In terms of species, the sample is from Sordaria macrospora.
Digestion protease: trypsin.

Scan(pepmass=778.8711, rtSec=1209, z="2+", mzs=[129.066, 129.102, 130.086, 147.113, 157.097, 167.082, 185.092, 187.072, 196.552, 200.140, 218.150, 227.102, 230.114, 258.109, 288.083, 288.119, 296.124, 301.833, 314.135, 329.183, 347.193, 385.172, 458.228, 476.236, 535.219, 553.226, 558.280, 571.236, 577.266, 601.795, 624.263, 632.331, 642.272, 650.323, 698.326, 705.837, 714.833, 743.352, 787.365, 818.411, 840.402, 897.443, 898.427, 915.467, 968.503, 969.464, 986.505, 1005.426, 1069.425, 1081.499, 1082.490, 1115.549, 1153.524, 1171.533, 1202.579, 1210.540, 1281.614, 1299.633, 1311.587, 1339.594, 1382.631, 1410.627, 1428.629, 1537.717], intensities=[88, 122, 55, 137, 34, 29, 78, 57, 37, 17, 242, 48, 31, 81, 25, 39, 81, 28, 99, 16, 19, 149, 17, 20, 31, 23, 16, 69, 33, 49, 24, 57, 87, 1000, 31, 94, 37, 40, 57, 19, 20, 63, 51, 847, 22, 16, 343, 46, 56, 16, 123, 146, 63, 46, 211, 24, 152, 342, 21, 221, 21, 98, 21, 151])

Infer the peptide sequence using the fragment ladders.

For precursor m/z 778.8711 and charge 2+: neutral mass 1555.728 Da.

y series (read from the C-terminus; start 19.018, water plus a proton):
y1 147.113: +128.095 = K
y2 218.150: +71.037 = A
y3 347.193: +129.043 = E
y4 476.236: +129.043 = E
y5 632.331: +156.095 = R
y6 818.411: +186.080 = W
y7 915.467: +97.056 = P
y8 986.505: +71.038 = A
y9 1115.549: +129.044 = E
y10 1202.579: +87.030 = S
y11 1299.633: +97.054 = P
Last y ion to MH+: 257.10 = perhaps A + W, or C(+57.02) + P, or E + Q (order unknown)

b ladder, read from the N-terminal end, beginning with a proton (1.007):
b(n) 129.066: +128.059 = perhaps Q, or A + G (order unknown)
b(n) 258.109: +129.043 = E
b(n) 571.236: +313.127 = a stretch of undetermined residues
b(n) 642.272: +71.036 = A
b(n) 1081.499: +439.227 = a stretch of undetermined residues
b(n) 1210.540: +129.041 = E
b(n) 1339.594: +129.054 = E
b(n) 1410.627: +71.033 = A
Between the last b ion and the whole peptide (MH+ - H2O): 128.10 = K

These steps get as far as <gap 128.059>EPSEAPWREEAK, leaving the gaps open.

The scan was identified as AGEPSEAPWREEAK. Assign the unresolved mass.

- AG: calculated 128.059, observed 128.059
Whole peptide: calculated 1555.727 Da, measured 1555.728.

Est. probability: 0.99
Fragment ions: b2 = 129.066; y1-H2O = 129.102; y1-NH3 = 130.086; y1 = 147.113; PS-CO internal = 157.097; PS-H2O internal = 167.082; PS internal = 185.092; GE internal = 187.072; y2-H2O = 200.140; y2 = 218.150; EP internal = 227.102; a3 = 230.114; b3 = 258.109; SEA internal = 288.119; EPS-H2O internal = 296.124; EPS internal = 314.135; y3-H2O = 329.183; y3 = 347.193; PSEA internal = 385.172; y4-H2O = 458.228; y4 = 476.236; b6-H2O = 553.226; y9^2 = 558.280; b6 = 571.236; y10^2 = 601.795; b7-H2O = 624.263; y5 = 632.331; b7 = 642.272; y11^2 = 650.323; PWREE internal = 698.326; y12-H2O^2 = 705.837; y12^2 = 714.833; y13^2 = 743.352; y6 = 818.411; y7 = 915.467; y8-H2O = 968.503; y8 = 986.505; b10 = 1081.499; y9 = 1115.549; y10 = 1202.579; b11 = 1210.540; y11-H2O = 1281.614; y11 = 1299.633; b12 = 1339.594; a13 = 1382.631; b13 = 1410.627